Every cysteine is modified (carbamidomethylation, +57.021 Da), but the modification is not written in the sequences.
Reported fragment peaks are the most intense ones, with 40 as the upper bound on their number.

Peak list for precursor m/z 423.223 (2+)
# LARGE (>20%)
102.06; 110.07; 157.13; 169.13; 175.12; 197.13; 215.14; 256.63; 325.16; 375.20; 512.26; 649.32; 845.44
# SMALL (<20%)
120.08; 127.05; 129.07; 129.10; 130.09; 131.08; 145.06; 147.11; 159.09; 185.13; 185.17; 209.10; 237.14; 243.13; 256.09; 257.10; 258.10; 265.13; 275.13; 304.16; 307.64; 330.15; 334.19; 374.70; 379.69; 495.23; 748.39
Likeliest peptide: PVHHAER
Estimated probability: 99%
Alternative assignments: none
Modifications: none | Formula: C36H56N14O10 | Bonds covered: 6 of 6 | Neutral mass: 844.431 Da | Order taken from the database: none
Fragment matches:
imm. E 102.06
imm. H 110.07
a2 169.13
y1 175.12
b2 197.13
internal HA 209.10
internal VH 237.14
y4 2+ 256.63
internal HH 275.13
y2 304.16
y5 2+ 325.16
b3 334.19
y6 2+ 374.70
y3 375.20
y4-NH3 495.23
y4 512.26
y5 649.32
y6 748.39
parent 845.44

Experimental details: Digestion protease: trypsin. These are HCD spectra acquired on Q Exactive HF.